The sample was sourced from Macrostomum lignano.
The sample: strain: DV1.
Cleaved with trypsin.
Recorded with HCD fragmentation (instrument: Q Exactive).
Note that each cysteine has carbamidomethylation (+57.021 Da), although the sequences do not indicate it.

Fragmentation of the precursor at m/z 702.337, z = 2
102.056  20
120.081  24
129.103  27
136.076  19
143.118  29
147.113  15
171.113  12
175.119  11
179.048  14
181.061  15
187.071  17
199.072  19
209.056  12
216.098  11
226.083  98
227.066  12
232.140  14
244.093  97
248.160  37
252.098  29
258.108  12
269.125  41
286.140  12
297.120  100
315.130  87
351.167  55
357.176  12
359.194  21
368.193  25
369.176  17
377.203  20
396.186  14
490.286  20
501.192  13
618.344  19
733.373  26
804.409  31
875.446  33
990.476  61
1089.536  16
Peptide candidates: {"ENAVDAADQLETK": "very strong, 99%"}
Chemical formula: C57H94N16O25; Theoretical neutral mass: 1402.6576 Da; Intensity explained: 74%; Backbone bonds with an ion: 11 of 12; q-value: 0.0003; Observed mass: 1402.659 Da
Identified fragments:
- a1, 102.06
- y1-H2O, 129.10
- internal AV-CO, 143.12
- y1, 147.11
- internal AV, 171.11
- internal DA, 187.07
- a2, 216.10
- b2-H2O, 226.08
- b2-NH3, 227.07
- b2, 244.09
- y2, 248.16
- internal DAA, 258.11
- internal AVD, 286.14
- b3-H2O, 297.12
- b3, 315.13
- internal DQL, 357.18
- y3-H2O, 359.19
- y3, 377.20
- b4-H2O, 396.19
- y4, 490.29
- y5, 618.34
- y6, 733.37
- y7, 804.41
- y8, 875.45
- y9, 990.48
- y10, 1089.54